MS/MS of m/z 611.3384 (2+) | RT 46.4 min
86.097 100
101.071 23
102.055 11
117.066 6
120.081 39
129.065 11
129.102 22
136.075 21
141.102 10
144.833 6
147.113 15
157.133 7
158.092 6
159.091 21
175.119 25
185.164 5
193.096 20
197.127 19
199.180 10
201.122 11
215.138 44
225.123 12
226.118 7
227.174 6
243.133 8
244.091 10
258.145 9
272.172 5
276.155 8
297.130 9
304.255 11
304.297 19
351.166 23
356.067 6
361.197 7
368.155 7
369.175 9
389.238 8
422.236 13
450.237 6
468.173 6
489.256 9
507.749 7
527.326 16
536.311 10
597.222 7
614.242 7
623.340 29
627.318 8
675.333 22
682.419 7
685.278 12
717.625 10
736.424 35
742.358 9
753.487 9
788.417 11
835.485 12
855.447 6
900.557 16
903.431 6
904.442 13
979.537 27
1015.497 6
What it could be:
1. EIGSVISFLEK | 99%
Theoretical neutral mass: 1220.6653 Da
Precursor error: -2.5 ppm
Protein match: Uncharacterized protein (TGGT1_288040, S7UQ67)
Location: 468-478
Species: Toxoplasma gondii
Measured neutral mass: 1220.662 Da
Order not fixed by the main ion series: E1-I2, G3-S4
Annotation:
m/z 86.097: L/I immonium
m/z 102.055: a1
m/z 120.081: F immonium
m/z 129.102: y1-18
m/z 147.113: y1
m/z 201.122: internal IS
m/z 215.138: a2
m/z 225.123: b2-18
m/z 243.133: b2
m/z 258.145: y2-18
m/z 276.155: y2
m/z 369.175: b4-18
m/z 389.238: y3
m/z 536.311: y4
m/z 623.340: y5
m/z 736.424: y6
m/z 835.485: y7
m/z 979.537: y9

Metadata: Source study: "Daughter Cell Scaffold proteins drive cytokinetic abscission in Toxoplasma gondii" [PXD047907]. The sample was prepared from Toxoplasma gondii GT1. Recorded for this sample: material: tachyzoites. The sample was digested using trypsin. Instrument | Q Exactive.